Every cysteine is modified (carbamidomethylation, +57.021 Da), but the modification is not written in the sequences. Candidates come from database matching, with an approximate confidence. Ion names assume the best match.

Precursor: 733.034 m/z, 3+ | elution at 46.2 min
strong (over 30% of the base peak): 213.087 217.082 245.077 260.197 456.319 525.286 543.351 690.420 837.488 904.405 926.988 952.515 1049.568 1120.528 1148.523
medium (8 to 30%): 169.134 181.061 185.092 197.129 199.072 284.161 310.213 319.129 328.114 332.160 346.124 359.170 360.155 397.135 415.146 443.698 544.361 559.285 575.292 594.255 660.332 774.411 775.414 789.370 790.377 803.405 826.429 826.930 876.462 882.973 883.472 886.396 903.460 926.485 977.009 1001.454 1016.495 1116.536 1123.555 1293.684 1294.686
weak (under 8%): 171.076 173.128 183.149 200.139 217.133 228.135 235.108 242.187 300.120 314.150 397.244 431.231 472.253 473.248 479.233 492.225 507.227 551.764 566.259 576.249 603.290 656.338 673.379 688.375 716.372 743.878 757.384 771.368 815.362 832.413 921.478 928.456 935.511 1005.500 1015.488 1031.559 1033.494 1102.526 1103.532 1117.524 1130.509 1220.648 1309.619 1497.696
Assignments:
| m/z | ion |
|---|---|
| 169.13 | int PV-CO |
| 185.09 | int SP |
| 197.13 | int PV |
| 213.09 | int DP |
| 217.08 | a2 |
| 235.11 | int FS |
| 242.19 | y2-H2O |
| 245.08 | b2 |
| 260.20 | y2 |
| 284.16 | int SPV |
| 310.21 | int PVL |
| 314.15 | int FSP-H2O |
| 328.11 | b3-H2O |
| 332.16 | int FSP |
| 346.12 | b3 |
| 359.17 | int SRD |
| 360.16 | int DPF |
| 397.24 | int SPVL |
| 415.15 | b4-H2O |
| 431.23 | int FSPV |
| 443.70 | b8-H2O++ |
| 456.32 | y4 |
| 472.25 | int LSRD |
| 479.23 | int FFSP |
| 492.23 | b9-H2O++ |
| 507.23 | int FPDF |
| 525.29 | y9++ |
| 543.35 | y5 |
| 594.26 | int PDFFS |
| 690.42 | y6 |
| 771.37 | b7-H2O |
| 789.37 | b7 |
| 826.43 | y14++ |
| 826.93 | y14++ isotope |
| 837.49 | y7 |
| 882.97 | y15++ |
| 883.47 | y15++ isotope |
| 886.40 | b8-H2O |
| 904.41 | b8 |
| 926.49 | y16++ |
| 926.99 | y16++ isotope |
| 952.52 | y8 |
| 977.01 | y17++ |
| 1001.45 | b9 |
| 1031.56 | y9-H2O |
| 1049.57 | y9 |
| 1120.53 | a10 |
| 1130.51 | b10-H2O |
| 1148.52 | b10 |
| 1293.68 | y11 |
| 1294.69 | y11 isotope |
Top hit: DETSLSRDPFPDFFSPVLK
How sure: secure
PTMs: none; Calculated monoisotopic mass: 2196.0739 Da; Bonds covered: 14 of 18; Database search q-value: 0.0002; Precursor neutral mass: 2196.080 Da; Order not fixed by the main ion series: D1-E2, S6-R7, P16-V17, L18-K19

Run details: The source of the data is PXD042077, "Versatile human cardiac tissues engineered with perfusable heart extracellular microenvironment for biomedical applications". Sample source (organism): Sus scrofa domesticus. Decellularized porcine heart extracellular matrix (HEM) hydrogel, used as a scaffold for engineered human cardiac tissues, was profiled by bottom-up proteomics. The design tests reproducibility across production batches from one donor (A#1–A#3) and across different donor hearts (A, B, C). Sample conditions: material: decellularized heart extracellular matrix hydrogel. Digestion of the proteins employed trypsin. Fragmentation: HCD; instrument: Q Exactive HF.